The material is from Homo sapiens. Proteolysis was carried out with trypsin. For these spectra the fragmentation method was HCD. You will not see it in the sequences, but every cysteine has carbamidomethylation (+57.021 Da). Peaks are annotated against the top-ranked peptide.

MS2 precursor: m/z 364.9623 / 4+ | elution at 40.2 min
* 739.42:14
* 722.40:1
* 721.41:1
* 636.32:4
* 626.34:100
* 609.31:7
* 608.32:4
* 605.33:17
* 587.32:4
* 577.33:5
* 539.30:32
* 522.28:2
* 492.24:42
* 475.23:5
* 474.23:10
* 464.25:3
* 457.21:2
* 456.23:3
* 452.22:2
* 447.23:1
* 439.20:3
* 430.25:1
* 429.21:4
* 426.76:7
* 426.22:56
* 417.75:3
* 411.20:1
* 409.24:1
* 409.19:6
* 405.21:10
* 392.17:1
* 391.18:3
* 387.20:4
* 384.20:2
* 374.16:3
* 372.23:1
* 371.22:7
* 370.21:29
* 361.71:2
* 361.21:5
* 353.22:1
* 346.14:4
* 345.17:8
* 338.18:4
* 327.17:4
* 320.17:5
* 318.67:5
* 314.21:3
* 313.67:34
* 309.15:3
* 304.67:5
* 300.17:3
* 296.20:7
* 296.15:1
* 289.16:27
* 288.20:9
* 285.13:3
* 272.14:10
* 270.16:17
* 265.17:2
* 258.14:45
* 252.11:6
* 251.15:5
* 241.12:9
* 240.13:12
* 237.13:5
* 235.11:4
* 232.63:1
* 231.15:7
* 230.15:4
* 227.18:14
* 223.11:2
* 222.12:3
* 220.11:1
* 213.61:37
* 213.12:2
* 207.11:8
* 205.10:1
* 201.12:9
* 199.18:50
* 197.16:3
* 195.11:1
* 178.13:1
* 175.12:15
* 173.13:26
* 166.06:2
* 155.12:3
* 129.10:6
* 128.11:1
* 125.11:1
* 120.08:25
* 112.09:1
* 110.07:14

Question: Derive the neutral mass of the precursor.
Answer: From (m/z − 1.00728) × 4 we get 1455.820 Da.

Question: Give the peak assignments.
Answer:
175.12 → y1
289.16 → y2
426.22 → y3
213.61 → y3++
539.30 → y4
270.16 → y4++
626.34 → y5
313.67 → y5++
739.42 → y6
370.21 → y6++
426.76 → y7++
258.14 → b2
345.17 → b3
492.24 → b4
605.33 → b5
272.14 → y2-NH3
409.19 → y3-NH3
205.10 → y3-NH3++
522.28 → y4-NH3
608.32 → y5-H2O
609.31 → y5-NH3
304.67 → y5-H2O++
721.41 → y6-H2O
361.21 → y6-H2O++
417.75 → y7-H2O++
240.13 → b2-H2O
241.12 → b2-NH3
327.17 → b3-H2O
474.23 → b4-H2O
587.32 → b5-H2O
230.15 → a2
464.25 → a4
577.33 → a5
173.13 → internal LS-CO
199.18 → internal LL-CO
201.12 → internal LS
207.11 → internal SF-CO
227.18 → internal LL
235.11 → internal SF
251.15 → internal LH
252.11 → internal HN
296.20 → internal LLS-H2O
314.21 → internal LLS
320.17 → internal SLH-H2O
338.18 → internal SLH
110.07 → imm H
112.09 → imm R-NH3
120.08 → imm F

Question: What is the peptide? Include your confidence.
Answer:
1) KESFLLLSLHNR (prob. 0.99)

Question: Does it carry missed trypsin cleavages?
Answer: No cut occurred after K1, so the count is 1.

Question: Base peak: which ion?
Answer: The peak at m/z 626.34 comes from y5, that is, the last 5 residues (SLHNR), charge 1+.